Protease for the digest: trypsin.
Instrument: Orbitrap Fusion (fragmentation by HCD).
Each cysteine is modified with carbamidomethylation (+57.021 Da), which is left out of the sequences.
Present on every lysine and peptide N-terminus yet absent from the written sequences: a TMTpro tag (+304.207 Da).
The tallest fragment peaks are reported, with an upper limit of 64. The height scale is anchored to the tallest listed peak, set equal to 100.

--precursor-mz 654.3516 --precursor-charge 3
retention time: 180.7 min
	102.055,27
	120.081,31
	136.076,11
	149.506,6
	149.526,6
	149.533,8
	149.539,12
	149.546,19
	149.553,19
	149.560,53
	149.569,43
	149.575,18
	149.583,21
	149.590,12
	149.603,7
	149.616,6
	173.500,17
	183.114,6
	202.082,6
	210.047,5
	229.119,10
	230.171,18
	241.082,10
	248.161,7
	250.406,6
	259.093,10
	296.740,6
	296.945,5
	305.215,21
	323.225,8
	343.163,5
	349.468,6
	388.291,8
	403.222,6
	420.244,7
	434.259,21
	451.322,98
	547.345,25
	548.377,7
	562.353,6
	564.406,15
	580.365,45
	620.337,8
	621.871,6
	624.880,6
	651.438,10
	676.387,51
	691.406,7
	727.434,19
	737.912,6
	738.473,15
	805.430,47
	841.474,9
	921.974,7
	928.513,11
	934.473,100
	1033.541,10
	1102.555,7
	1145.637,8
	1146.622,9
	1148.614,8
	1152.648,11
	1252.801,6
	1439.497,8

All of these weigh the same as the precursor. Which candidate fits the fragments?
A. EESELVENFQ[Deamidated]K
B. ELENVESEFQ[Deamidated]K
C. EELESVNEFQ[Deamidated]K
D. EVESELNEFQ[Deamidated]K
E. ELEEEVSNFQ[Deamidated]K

ELEEEVSNFQ[Deamidated]K, option E. Compare the matched b and y ions: 5 for A, 6 for B, 6 for C, 4 for D and 11 for E.

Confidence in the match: confident
Ions assigned: y1 at 451.322, y2 at 580.365, y3 at 727.434, y4 at 841.474, y5 at 928.513, b1 at 434.259, b2 at 547.345, b3 at 676.387, b4 at 805.430, b5 at 934.473, b6 at 1033.541, y2-H2O at 562.353, b7-H2O at 1102.555, internal-SN at 202.082, internal-EV at 229.119, internal-EE-H2O at 241.082, internal-EE at 259.093, immonium E at 102.055, immonium F at 120.081, cleaved tag at 305.215